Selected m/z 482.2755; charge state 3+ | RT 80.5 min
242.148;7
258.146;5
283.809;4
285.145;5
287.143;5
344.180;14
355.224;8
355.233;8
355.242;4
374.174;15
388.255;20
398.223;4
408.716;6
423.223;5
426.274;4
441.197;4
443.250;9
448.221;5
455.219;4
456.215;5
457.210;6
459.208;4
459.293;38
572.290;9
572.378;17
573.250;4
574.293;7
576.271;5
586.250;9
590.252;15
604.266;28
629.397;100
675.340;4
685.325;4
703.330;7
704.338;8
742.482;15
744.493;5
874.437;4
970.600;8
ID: TELMEVIGLALQK - high
Molecular formula: C64H113N15O20S | Calculated monoisotopic mass: 1443.8007 Da | Mass error: +2.7 ppm | Share of listed intensity explained: 72% | Protein match: alcohol dehydrogenase (SAMN05444388_11243, A0A1M5TUD4) | Position in protein: 295-307 | Taxon: Flavobacterium johnsoniae
Fragment annotation: 388.26 y(3), 459.29 y(4), 572.38 y(5), 629.40 y(6), 742.48 y(7), 970.60 y(9), 344.18 b(3), 604.27 b(5), 703.33 b(6), 258.15 y(2)-NH3, 457.21 b(4)-H2O, 586.25 b(5)-H2O, 685.33 b(6)-H2O, 576.27 a(5), 675.34 a(6), 242.15 LQ internal, 355.23 IGLA internal, 374.17 ELM internal, 426.27 LALQ internal

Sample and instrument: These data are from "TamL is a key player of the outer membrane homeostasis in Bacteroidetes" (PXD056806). Species of origin: Flavobacterium johnsoniae. Proteins were subjected to digestion with trypsin. These spectra were measured on timsTOF Pro.